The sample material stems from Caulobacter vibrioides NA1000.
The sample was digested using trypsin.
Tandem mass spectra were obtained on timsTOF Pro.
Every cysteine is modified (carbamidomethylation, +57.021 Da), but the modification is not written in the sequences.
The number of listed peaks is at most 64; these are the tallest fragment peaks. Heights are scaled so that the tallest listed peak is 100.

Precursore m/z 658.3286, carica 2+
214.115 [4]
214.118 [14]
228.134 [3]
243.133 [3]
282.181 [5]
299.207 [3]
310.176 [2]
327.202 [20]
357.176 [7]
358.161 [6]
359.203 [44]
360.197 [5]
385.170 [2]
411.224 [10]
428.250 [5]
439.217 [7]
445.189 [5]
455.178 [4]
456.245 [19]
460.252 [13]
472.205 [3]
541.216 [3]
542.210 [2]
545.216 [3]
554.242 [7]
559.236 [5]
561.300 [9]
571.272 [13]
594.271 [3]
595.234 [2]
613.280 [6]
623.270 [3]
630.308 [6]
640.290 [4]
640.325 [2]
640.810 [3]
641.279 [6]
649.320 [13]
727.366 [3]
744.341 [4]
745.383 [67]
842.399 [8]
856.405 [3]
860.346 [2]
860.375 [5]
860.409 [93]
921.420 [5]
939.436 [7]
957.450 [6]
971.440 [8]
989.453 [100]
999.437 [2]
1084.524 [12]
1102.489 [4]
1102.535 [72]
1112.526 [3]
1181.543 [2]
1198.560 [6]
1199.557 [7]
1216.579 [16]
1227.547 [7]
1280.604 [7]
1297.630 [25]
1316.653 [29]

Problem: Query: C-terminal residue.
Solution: Residue: arginine (R).

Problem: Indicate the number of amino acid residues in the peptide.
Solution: 12 amino acid residues.

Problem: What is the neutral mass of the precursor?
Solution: 1314.643 Da, where the mass equals 2 times (m/z − 1.00728).

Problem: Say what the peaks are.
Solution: y3 +PSR (359.203); y4 +T (460.252); y5 +T (561.300); y7 +SP (745.383); y8 +D (860.409); y9 +E (989.453); y10 +I (1102.535); y11 +N (1216.579); b2 +VN (214.118); b3 +I (327.202); b4 +E (456.245); b5 +D (571.272); b8 +SPT (856.405); b9 +T (957.450); y7-H2O (727.366); y8-H2O (842.399); y9-H2O (971.440); y10-H2O (1084.524); y11-H2O (1198.560); y11-NH3 (1199.557); b3-NH3 (310.176); b4-NH3 (439.217); b5-NH3 (554.242); b6-H2O (640.290); b6-NH3 (641.279); b9-H2O (939.436); a3 (299.207); a4 (428.250); p-H2O++ (649.320); internal NI (228.134); internal IE (243.133); internal NIE (357.176); internal IED (358.161); internal IEDS (445.189); internal NIED (472.205)

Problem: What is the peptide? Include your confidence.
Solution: VNIEDSPTTPSR
Assignment confidence: 99%

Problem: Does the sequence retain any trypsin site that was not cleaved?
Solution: None.

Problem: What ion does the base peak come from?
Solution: The signal at m/z 989.453 is annotated y9: the last 9 residues (EDSPTTPSR), charge 1+.